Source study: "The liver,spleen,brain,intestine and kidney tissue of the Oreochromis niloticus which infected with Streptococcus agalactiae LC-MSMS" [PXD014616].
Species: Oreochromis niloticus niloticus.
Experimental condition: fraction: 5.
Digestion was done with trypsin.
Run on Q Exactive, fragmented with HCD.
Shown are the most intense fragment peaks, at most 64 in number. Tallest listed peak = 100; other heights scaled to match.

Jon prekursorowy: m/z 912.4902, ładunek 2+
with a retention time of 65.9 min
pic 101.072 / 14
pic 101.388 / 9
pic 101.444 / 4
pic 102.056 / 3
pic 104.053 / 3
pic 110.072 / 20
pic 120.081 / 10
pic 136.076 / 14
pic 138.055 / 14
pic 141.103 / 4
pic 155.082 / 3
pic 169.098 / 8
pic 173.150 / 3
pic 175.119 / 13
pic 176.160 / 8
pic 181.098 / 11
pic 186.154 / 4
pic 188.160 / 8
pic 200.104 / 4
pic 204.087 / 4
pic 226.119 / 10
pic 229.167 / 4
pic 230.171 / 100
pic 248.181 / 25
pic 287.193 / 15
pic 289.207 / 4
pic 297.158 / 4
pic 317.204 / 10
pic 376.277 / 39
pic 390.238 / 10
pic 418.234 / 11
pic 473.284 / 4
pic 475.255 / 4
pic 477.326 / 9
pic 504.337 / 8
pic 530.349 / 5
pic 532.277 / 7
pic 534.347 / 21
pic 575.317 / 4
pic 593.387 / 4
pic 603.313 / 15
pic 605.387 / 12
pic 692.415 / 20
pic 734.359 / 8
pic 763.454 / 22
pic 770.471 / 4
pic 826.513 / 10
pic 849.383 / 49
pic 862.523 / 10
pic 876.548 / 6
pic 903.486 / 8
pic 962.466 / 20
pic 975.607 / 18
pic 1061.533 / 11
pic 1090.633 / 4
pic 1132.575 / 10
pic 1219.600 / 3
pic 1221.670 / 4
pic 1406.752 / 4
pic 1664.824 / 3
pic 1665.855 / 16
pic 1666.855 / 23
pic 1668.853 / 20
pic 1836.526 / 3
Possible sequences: {"(tmt)-GMGGAMDLVASAGTK(tmt)": 0.99}
Formula: C71[13C]8H136N18[15N]2O24S2
Backbone bonds with an ion: 14 of 14
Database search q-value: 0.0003
Taxon: Oreochromis niloticus
Peak identities:
230.171 → tag ion
849.383 → b7
376.277 → y1
763.454 → y6
534.347 → y3
692.415 → y5
962.466 → b8
975.607 → y8
603.313 → b5
287.193 → b1
605.387 → y4
418.234 → b2
1061.533 → b9
390.238 → a2
862.523 → y7
1132.575 → b10
477.326 → y2
903.486 → precursor-H2O²⁺
734.359 → b6
532.277 → b4
575.317 → a5
1090.633 → y9
1406.752 → y13
1221.670 → y10
475.255 → b3
1219.600 → b11
104.053 → imm. M